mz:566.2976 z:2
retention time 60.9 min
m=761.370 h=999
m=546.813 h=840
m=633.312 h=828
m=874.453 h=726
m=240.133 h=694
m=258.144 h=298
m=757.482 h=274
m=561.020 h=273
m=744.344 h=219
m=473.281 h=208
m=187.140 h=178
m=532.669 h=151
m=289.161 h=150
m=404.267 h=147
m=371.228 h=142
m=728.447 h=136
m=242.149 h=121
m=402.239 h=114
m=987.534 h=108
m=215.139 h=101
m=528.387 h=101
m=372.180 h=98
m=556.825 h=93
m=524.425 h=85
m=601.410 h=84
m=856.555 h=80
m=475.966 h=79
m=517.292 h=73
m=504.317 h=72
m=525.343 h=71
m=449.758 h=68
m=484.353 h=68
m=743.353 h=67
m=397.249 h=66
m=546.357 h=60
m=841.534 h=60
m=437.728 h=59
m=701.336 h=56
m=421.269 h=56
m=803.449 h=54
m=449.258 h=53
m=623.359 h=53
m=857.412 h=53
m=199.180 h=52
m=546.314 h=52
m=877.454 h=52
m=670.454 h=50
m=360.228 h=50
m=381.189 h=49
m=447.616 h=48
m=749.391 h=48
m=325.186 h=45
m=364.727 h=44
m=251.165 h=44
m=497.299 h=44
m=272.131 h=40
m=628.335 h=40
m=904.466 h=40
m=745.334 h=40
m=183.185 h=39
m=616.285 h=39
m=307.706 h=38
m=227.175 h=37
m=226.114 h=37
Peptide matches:
1) [Carbamyl]-TILQC[Carbamidomethyl]ALNR - firm
Calculated mass: 1130.5866 Da; Precursor error: -5.3 ppm; Explained intensity: 52%; Protein match: Annexin A7 (ANXA7, P20073); Protein positions: 409-417
Fragment ions: internal-IL-CO = 199.180; internal-IL = 227.175; b2-H2O = 240.133; internal-LQ = 242.149; b2 = 258.144; y2-NH3 = 272.131; y2 = 289.161; b3 = 371.228; y6++ = 381.189; y7++ = 437.728; y4 = 473.281; y5-NH3 = 616.285; y5 = 633.312; y6-NH3 = 744.344; y6 = 761.370; y7 = 874.453; y8 = 987.534

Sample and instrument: Sample organism: Homo sapiens. The proteins had been digested by trypsin. The fragments were produced by HCD.